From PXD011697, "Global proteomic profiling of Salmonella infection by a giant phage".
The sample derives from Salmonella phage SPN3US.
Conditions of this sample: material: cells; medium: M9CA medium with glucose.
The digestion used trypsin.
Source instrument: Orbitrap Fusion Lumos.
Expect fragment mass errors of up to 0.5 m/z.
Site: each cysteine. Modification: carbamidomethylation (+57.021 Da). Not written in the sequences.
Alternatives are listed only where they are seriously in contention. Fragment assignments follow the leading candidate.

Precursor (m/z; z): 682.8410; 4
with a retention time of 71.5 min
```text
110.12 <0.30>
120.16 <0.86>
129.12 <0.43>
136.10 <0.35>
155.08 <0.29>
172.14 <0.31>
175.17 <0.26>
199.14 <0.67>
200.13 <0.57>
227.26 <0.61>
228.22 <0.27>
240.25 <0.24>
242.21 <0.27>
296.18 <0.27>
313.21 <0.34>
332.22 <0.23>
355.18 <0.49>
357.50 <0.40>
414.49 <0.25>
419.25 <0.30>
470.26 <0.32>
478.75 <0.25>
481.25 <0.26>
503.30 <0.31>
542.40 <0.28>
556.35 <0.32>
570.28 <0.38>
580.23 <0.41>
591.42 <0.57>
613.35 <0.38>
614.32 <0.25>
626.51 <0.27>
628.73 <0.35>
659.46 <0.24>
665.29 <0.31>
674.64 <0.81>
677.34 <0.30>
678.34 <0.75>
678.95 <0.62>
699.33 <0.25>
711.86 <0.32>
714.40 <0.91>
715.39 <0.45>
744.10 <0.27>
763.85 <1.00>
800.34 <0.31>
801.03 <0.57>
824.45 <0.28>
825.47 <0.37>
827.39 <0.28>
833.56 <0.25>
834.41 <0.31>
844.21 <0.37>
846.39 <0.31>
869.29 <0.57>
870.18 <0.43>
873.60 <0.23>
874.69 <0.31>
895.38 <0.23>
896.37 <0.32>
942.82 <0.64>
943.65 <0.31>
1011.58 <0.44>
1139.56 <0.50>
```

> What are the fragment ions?
y4+	332.22
y5+ +S	419.25
y6+ +H	556.35
y7+ +G	613.35
y8+ +T	714.40
y9+ +L	827.39
y9++	414.49
y18++	942.82
b3+ +QAL	313.21
y1-H2O+	129.12
b3-NH3+	296.18
b5-NH3+	481.25
b15-H2O++	833.56
a2+	172.14
imm H	110.12
imm F	120.16
y8+ 13C	715.39

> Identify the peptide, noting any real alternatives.
QALQGVTFHMRPGEMAFLTGHSGAGK
Match confidence: 99%

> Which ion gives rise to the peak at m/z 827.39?
The ion y9+ accounts for m/z 827.39: the last 9 residues (LTGHSGAGK), charge 1+.

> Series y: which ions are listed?
y4, y5, y6, y7, y8, y9 and y18.

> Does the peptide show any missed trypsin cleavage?
Zero missed sites.

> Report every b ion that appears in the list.
b3.